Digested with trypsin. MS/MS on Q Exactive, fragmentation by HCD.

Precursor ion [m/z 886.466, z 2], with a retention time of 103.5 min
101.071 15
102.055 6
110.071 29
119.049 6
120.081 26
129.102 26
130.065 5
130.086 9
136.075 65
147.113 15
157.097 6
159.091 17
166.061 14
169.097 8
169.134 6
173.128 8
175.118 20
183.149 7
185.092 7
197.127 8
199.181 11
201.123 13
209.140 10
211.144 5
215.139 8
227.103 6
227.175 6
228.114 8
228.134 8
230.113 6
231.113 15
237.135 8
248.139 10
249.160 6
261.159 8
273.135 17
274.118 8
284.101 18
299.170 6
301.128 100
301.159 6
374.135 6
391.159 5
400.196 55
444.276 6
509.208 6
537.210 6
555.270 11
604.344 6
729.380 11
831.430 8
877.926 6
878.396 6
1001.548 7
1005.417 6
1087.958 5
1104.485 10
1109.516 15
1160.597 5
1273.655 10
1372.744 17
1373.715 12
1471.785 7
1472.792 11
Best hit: YHVVNSATEAAEVLLR (fairly high, 90%)
Mods: none
Chemical formula: C78H126N22O25
Explained intensity: 42%
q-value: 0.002
Precursor neutral mass: 1770.917 Da
Order not fixed by the main ion series: Y1-H2, N5-A7, T8-L15
Fragment ions: 102.055 [Imm-E]; 110.071 [Imm-H]; 136.075 [Imm-Y]; 175.118 [y1+]; 273.135 [a2+]; 301.128 [b2+]; 400.196 [b3+]; 1001.548 [y9+]; 1273.655 [y12+]; 1372.744 [y13+]; 1471.785 [y14+]; 1472.792 [y14+ isotope]